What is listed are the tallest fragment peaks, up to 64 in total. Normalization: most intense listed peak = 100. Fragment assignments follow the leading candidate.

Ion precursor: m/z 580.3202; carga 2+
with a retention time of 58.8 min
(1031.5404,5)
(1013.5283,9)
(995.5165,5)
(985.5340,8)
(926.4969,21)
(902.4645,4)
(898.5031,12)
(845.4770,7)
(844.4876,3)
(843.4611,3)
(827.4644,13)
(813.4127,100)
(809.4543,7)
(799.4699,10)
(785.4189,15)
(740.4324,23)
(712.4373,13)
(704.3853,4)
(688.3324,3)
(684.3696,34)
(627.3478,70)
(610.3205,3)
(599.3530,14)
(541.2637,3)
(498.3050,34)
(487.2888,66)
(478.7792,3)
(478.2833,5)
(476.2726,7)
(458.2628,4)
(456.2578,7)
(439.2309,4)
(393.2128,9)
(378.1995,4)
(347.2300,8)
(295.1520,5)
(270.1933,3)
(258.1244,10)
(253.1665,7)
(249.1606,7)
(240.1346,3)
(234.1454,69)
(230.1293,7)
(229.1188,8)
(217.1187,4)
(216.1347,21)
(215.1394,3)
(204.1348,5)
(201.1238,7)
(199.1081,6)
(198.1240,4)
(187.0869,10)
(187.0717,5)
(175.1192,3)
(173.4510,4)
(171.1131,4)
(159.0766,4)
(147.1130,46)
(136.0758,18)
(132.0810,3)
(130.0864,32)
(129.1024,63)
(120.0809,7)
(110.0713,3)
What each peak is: y1 (147.1130), y2 (234.1454), y3 (347.2300), y4 (476.2726), y6 (704.3853), y8(2+) (487.2888), b2 (187.0717), b4 (456.2578), b6 (684.3696), b7 (813.4127), b8 (926.4969), b9 (1013.5283), y1-H2O (129.1024), y1-NH3 (130.0864), y2-H2O (216.1347), y2-NH3 (217.1187), y4-H2O (458.2628), y7-NH3 (843.4611), y8-H2O(2+) (478.2833), y8-NH3(2+) (478.7792), b4-NH3 (439.2309), b9-H2O (995.5165), a2 (159.0766), a7 (785.4189), a8 (898.5031), a9 (985.5340), internal-IS (201.1238), internal-DI (229.1188), internal-IR (270.1933), internal-DIRI (498.3050)
Possible peptides:
- ADIRIDEISK 0.99
Calculated mass: 1158.6245 Da
Precursor mass error: +1.2 ppm
Bond coverage: 6 of 9
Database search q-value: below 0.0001
Protein match: Outer membrane insertion signal domain protein (HMPREF0397_0690, D5RBV5)
Species: Fusobacterium nucleatum
Measured neutral mass: 1158.626 Da

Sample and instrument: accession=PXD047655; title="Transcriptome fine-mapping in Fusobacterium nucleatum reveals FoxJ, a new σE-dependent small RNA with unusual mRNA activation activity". Organism(s): Fusobacterium nucleatum subsp. nucleatum ATCC 23726. The sample: strain: ATCC 23726; material: cells; genome: NZ_CP028109.1. Peptides were generated by digestion with trypsin. Spectra were acquired by HCD fragmentation; the instrument was Orbitrap Fusion.